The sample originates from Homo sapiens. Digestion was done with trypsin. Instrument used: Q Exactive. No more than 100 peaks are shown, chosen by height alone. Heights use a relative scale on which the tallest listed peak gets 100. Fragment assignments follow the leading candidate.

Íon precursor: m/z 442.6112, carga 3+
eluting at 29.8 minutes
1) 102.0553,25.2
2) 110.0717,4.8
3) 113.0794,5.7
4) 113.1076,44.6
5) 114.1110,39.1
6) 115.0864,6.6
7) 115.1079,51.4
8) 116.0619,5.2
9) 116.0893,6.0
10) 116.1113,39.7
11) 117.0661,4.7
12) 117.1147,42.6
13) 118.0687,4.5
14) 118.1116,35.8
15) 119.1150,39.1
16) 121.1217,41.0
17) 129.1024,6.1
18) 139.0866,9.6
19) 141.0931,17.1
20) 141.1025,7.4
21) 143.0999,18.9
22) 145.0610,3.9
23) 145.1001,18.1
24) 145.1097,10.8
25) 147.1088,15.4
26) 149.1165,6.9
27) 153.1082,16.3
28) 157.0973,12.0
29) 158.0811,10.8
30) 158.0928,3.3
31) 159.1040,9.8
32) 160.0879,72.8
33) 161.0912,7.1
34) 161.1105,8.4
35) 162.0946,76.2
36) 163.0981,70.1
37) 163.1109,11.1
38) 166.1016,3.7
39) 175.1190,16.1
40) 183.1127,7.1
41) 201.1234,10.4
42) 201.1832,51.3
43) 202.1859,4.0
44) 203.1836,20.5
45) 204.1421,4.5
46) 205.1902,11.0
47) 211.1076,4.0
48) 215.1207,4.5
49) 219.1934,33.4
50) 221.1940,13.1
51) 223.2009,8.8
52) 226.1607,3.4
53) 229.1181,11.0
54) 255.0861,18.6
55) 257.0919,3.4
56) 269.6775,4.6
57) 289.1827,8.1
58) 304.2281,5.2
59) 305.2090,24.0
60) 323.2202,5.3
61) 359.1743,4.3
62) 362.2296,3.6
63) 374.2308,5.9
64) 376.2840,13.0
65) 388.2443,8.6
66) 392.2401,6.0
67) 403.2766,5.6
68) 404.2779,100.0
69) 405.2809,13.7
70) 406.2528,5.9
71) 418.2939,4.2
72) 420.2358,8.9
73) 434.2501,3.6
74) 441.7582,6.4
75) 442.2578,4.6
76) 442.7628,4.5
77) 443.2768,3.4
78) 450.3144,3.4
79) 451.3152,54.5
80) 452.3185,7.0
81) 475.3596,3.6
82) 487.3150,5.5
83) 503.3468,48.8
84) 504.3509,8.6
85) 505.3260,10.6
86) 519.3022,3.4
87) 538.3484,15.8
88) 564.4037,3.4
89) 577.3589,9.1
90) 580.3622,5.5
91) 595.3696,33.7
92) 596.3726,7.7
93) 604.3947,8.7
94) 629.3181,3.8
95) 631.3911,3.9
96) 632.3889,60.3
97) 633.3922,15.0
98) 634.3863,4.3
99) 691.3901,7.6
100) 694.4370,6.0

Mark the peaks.
- imm E, 102.0553
- reporter, 113.1076
- reporter, 114.1110
- reporter, 115.1079
- reporter, 116.1113
- reporter, 117.1147
- reporter, 118.1116
- reporter, 119.1150
- reporter, 121.1217
- y1^2, 226.1607
- y2^2, 269.6775
- y3-H2O^2, 289.1827
- whole tag, 305.2090
- a1, 376.2840
- b1, 404.2779
- b1 iso1, 405.2809
- y1, 451.3152
- y1 iso1, 452.3185
- b2, 503.3468
- b2 iso1, 504.3509
- y2, 538.3484
- y3-H2O, 577.3589
- y3, 595.3696
- y3 iso1, 596.3726
- a3, 604.3947
- b3, 632.3889
- b3 iso1, 633.3922
- y4, 694.4370

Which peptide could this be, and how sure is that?
[iTRAQ8plex]-VVEVGSK[iTRAQ8plex]
Posterior probability: 98%

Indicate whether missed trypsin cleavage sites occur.
Zero.

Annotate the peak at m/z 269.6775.
m/z 269.6775 represents y2^2, namely the last 2 residues (SK), charge 2+.

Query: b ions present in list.
b1, b2 and b3.

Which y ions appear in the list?
y1, y2, y3 and y4.